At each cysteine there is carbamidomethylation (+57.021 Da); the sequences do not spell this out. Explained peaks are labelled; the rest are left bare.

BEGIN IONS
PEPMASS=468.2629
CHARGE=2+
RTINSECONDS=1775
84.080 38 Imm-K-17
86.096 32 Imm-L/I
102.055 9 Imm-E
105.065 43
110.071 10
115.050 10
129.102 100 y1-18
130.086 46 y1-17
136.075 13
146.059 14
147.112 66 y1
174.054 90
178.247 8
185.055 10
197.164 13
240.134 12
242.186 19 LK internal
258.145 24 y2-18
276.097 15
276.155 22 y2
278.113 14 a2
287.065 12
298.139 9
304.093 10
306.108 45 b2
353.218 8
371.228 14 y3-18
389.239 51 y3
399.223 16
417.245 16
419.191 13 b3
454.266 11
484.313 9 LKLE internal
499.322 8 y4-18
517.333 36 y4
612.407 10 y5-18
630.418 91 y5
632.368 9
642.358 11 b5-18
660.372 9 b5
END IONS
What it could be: {"SW[Dioxidation]LKLEK": "high, 90%"}
PTMs: dioxidation on W2
Monoisotopic mass: 934.5124 Da
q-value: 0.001

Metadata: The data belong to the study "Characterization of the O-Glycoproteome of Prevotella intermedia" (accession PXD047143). The sample derives from Prevotella intermedia ATCC 25611 = DSM 20706. The sample: strain: ATCC 25611. Enzymatic digestion was performed using trypsin. MS/MS acquired on Orbitrap Fusion Lumos.